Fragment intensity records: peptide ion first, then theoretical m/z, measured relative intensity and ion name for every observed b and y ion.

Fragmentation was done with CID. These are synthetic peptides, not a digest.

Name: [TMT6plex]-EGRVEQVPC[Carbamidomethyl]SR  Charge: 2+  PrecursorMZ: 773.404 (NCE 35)
262.1510	1	y2
359.2128	5	b1
400.7268	3	b5 2+
416.2343	2	b2
422.1816	1	y3
464.7561	2	b6 2+
487.7398	1	y8 2+
514.2903	4	b7 2+
519.2344	21	y4
562.8167	2	b8 2+
565.7904	2	y9 2+
572.3354	10	b3
594.3011	100	y10 2+
618.3028	6	y5
642.8320	4	b9 2+
671.4038	5	b4
686.3480	12	b10 2+
746.3614	31	y6
800.4464	22	b5
875.4040	7	y7
928.5049	7	b6
974.4724	13	y8
1027.5734	19	b7
1187.5950	3	y10
1371.6888	9	b10

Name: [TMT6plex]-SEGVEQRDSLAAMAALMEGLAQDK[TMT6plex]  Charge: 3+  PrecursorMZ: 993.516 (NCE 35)
345.7028	1	y4 2+
376.2757	26	y1
446.2448	5	b2
491.3027	12	y2
503.2663	3	b3
508.2721	1	b7 2+
560.7971	2	y8 2+
565.7856	10	b8 2+
602.3347	9	b4
609.3016	2	b9 2+
617.3392	3	y9 2+
619.3613	19	y3
652.8577	1	y10 2+
665.8436	4	b10 2+
688.3763	1	y11 2+
690.3984	34	y4
701.3622	10	b11 2+
731.3773	13	b5
736.8807	23	b12 2+
753.8965	2	y12 2+
789.4151	5	y13 2+
802.4010	29	b13 2+
803.4824	17	y5
824.9337	3	y14 2+
837.9196	55	b14 2+
859.4359	10	b6
860.5039	48	y6
873.4381	100	b15 2+
881.4756	2	y15 2+
924.9917	1	y16 2+
929.9802	84	b16 2+
982.5051	3	y17 2+
995.5004	7	b17 2+
1015.5370	3	b7
1060.0217	70	b18 2+
1088.5325	52	b19 2+
1120.5870	25	y8
1124.5850	12	y19 2+
1130.5640	16	b8
1145.0745	56	b20 2+
1180.5930	44	b21 2+
1189.1063	4	y20 2+
1217.5959	2	b9
1233.6710	11	y9
1238.6405	2	y21 2+
1244.6223	29	b22 2+
1267.1512	4	y22 2+
1302.1357	42	b23 2+
1304.7081	9	y10
1330.6801	3	b10
1331.6725	3	y23 2+
1375.7452	9	y11
1401.7172	5	b11
1472.7543	3	b12
1506.7858	2	y12
1577.8229	1	y13
1603.7947	3	b13
1674.8319	2	b14
1745.8690	3	b15
1848.9761	3	y16
1858.9530	2	b16

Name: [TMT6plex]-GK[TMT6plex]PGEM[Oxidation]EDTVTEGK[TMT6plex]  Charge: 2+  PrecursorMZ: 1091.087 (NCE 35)
376.2757	19	y1
433.2972	51	y2
562.3398	20	y3
602.3258	8	b7 2+
627.8079	4	y9 2+
644.4496	77	b2
659.8393	4	b8 2+
663.3875	28	y4
710.3632	7	b9 2+
720.8399	4	y11 2+
741.5023	4	b3
759.8973	7	b10 2+
762.4559	12	y5
769.3663	9	y12 2+
798.5238	3	b4
863.5035	100	y6
874.9425	9	b12 2+
903.4532	8	b13 2+
927.5664	26	b5
947.9952	9	y13 2+
978.5305	32	y7
1074.6018	39	b6
1107.5731	4	y8
1203.6444	9	b7
1254.6085	38	y9
1318.6713	57	b8
1419.7190	4	b9
1518.7875	18	b10
1537.7253	53	y12
1619.8351	7	b11
1748.8777	27	b12
1805.8992	5	b13
1894.9833	1	y13

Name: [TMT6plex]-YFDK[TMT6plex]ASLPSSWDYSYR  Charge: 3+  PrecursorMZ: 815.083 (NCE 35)
393.2336	7	b1
425.2143	1	y3
488.7116	1	y7 2+
506.7970	8	b4 2+
540.3019	4	b2
542.3156	16	b5 2+
580.7540	3	y9 2+
585.8316	55	b6 2+
588.2776	68	y4
642.3737	50	b7 2+
655.3289	56	b3
690.9000	6	b8 2+
703.3046	4	y5
716.3306	2	y12 2+
734.4160	7	b9 2+
777.9321	7	b10 2+
870.9717	4	b11 2+
889.3839	4	y6
894.9595	89	y13 2+
928.4852	100	b12 2+
952.4730	5	y14 2+
976.4159	6	y7
1010.0168	6	b13 2+
1012.5868	2	b4
1026.0072	15	y15 2+
1053.5328	8	b14 2+
1063.4480	6	y8
1083.6239	3	b5
1135.0646	11	b15 2+
1160.5007	56	y9
1170.6559	4	b6
1273.5848	5	y10
1283.7400	8	b7
1360.6168	6	y11
1431.6539	3	y12

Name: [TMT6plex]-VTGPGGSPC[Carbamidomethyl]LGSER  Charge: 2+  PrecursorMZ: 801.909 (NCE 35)
304.1616	1	y2
329.2386	38	b1
391.1936	2	y3
430.2863	25	b2
448.2150	7	y4
487.3078	21	b3
558.7587	4	y11 2+
561.2991	6	y5
584.3605	3	b4
587.2695	1	y12 2+
637.7933	2	y13 2+
641.3820	9	b5
698.4034	12	b6
721.3298	1	y6
785.4355	39	b7
818.3825	27	y7
905.4146	8	y8
962.4360	11	y9
1019.4575	7	y10
1042.5189	11	b9
1116.5103	43	y11
1155.6029	17	b10
1173.5317	51	y12
1212.6244	7	b11
1274.5793	100	y13
1299.6565	3	b12
1428.6991	20	b13

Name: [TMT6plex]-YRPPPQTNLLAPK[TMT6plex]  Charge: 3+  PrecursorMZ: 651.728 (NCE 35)
237.1679	4	y2 2+
272.6864	2	y3 2+
329.2285	1	y4 2+
372.2237	1	b4 2+
376.2757	25	y1
393.2336	2	b1
420.7501	2	b5 2+
473.3285	100	y2
484.7794	4	b6 2+
493.3158	1	y7 2+
535.3032	8	b7 2+
544.3656	38	y3
549.3347	8	b2
557.3451	3	y8 2+
592.3247	85	b8 2+
657.4497	10	y4
702.9243	10	y11 2+
705.4088	56	b10 2+
740.9273	55	b11 2+
770.5338	5	y5
780.9748	4	y12 2+
789.4537	3	b12 2+
840.4929	1	b5
884.5767	3	y6
968.5515	2	b6
985.6243	2	y7
1069.5992	2	b7
1183.6421	3	b8
1296.7262	2	b9
1409.8103	1	b10
1480.8474	4	b11

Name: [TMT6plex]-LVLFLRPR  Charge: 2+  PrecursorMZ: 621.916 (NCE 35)
175.1190	3	y1
271.1821	4	y4 2+
272.1717	47	y2
343.2543	90	b1
401.2583	4	y6 2+
428.2728	14	y3
442.3227	94	b2
450.7925	6	y7 2+
486.3338	100	b6 2+
534.8602	24	b7 2+
541.3569	36	y4
555.4067	71	b3
688.4253	51	y5
702.4752	36	b4
801.5094	81	y6
815.5592	32	b5
900.5778	79	y7
971.6603	72	b6
1068.7131	24	b7

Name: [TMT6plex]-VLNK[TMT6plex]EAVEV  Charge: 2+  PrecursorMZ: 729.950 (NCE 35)
329.2386	11	b1
442.3227	6	b2
457.3154	7	b4 2+
521.8367	51	b5 2+
556.3656	5	b3
557.3552	67	b6 2+
606.8895	79	b7 2+
671.4108	100	b8 2+
903.5349	5	y6
913.6235	2	b4
1017.5778	10	y7
1042.6661	2	b5
1113.7032	3	b6
1130.6619	18	y8
1212.7716	3	b7

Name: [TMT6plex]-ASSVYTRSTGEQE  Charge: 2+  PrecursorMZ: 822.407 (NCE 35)
276.1190	1	y2
301.2073	10	b1
388.2393	8	b2
475.2714	15	b3
497.7796	10	b7 2+
541.2956	4	b8 2+
563.2308	2	y5
574.3398	20	b4
585.2753	1	y10 2+
591.8195	5	b9 2+
620.3302	6	b10 2+
628.7913	3	y11 2+
650.2628	2	y6
672.3073	3	y12 2+
684.8515	100	b11 2+
737.4031	19	b5
748.8807	71	b12 2+
806.3639	6	y7
838.4508	8	b6
907.4116	9	y8
994.5519	5	b7
1070.4749	21	y9
1081.5840	2	b8
1169.5433	10	y10
1182.6316	1	b9
1239.6531	3	b10
1256.5753	11	y11
1343.6074	19	y12
1368.6957	4	b11

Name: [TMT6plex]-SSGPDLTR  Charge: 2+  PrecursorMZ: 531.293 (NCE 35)
175.1190	9	y1
276.1666	1	y2
317.2022	5	b1
373.1956	1	y7 2+
389.2507	75	y3
404.2343	4	b2
461.2557	7	b3
504.2776	3	y4
558.3085	1	b4
601.3304	5	y5
658.3519	5	y6
673.3354	100	b5
745.3839	7	y7
786.4195	14	b6
887.4672	11	b7

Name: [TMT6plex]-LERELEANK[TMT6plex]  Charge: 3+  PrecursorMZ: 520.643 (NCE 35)
188.6415	6	y1 2+
314.7026	23	b3 2+
343.2543	9	b1
376.2757	37	y1
379.2239	29	b4 2+
435.7660	14	b5 2+
472.2969	31	b2
490.3187	54	y2
500.2873	100	b6 2+
535.8058	11	b7 2+
544.8167	46	y7 2+
561.3558	94	y3
592.8273	57	b8 2+
609.3380	17	y8 2+
690.3984	29	y4
803.4824	17	y5
932.5250	9	y6
999.5672	6	b6
1070.6044	3	b7
1184.6472	3	b8

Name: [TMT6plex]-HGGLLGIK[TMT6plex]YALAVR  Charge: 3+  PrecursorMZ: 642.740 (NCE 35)
229.6579	2	y4 2+
274.1874	2	y2
297.6817	2	b4 2+
345.2245	4	y3
354.2237	5	b5 2+
367.2291	12	b1
382.7345	7	b6 2+
424.2506	4	b2
439.2765	2	b7 2+
458.3085	5	y4
481.2720	6	b3
525.3371	9	y7 2+
529.3456	22	y5
581.8791	7	y8 2+
594.3561	35	b4
610.3898	18	y9 2+
617.9055	19	b8 2+
666.9319	12	y10 2+
692.4090	12	y6
699.4371	19	b9 2+
707.4402	10	b5
723.4739	4	y11 2+
734.9557	34	b10 2+
751.9846	18	y12 2+
764.4617	10	b6
780.4954	100	y13 2+
791.4977	42	b11 2+
827.0162	65	b12 2+
876.5505	48	b13 2+
877.5457	25	b7
1049.6669	5	y7
1219.7725	5	y9
1332.8564	1	y10
1559.9835	1	y13

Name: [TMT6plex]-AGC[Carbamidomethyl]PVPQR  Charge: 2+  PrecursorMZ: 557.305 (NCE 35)
175.1190	12	y1
301.2073	10	b1
358.2288	6	b2
400.2303	22	y3
499.2987	3	y4
518.2595	31	b3
596.3515	30	y5
615.3122	6	b4
714.3806	100	b5
756.3821	8	y6
813.4036	25	y7
939.4919	34	b7